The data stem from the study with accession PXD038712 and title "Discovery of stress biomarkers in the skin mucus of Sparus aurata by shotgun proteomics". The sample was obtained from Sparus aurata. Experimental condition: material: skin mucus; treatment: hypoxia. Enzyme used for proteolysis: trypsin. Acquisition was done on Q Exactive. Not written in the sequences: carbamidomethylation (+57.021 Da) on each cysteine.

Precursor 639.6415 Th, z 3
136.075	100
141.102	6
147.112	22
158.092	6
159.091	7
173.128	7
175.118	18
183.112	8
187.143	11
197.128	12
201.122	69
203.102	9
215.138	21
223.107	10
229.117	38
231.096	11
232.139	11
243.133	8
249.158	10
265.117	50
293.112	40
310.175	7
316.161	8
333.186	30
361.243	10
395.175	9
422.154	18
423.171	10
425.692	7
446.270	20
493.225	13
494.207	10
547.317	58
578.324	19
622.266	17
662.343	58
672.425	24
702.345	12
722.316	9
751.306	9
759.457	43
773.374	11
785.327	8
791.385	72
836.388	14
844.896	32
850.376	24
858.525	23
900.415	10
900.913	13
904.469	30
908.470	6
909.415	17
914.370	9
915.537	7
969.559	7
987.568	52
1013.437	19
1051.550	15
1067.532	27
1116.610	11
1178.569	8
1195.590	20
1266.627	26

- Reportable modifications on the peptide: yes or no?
  No, there is none to report.

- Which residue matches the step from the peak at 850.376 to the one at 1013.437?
  Spacing 163.061 -> tyrosine (Y), residue mass 163.063.

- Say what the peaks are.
  175.118: y1
232.139: y2
333.186: y3
446.270: y4
547.317: y5
662.343: y6
791.385: y7
904.469: y8
1067.532: y9
1195.590: y10
1266.627: y11
702.345: y12^2
844.896: y15^2
909.415: y16^2
229.117: b2
722.316: b7
850.376: b8
425.692: b8^2
1013.437: b9
158.092: y1-NH3
316.161: y3-NH3
773.374: y7-H2O
1178.569: y10-NH3
836.388: y15-NH3^2
900.415: y16-H2O^2
900.913: y16-NH3^2
201.122: a2
187.143: internal TI-CO
197.128: internal TI-H2O
215.138: internal TI
243.133: internal LE
423.171: internal GNNH
136.075: Y immonium

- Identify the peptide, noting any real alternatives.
  VEGNNHAQYLEDTITGR
Estimated confidence: very high, 99%
Alternative assignments: n/a

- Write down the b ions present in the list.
  b2, b7, b8 and b9.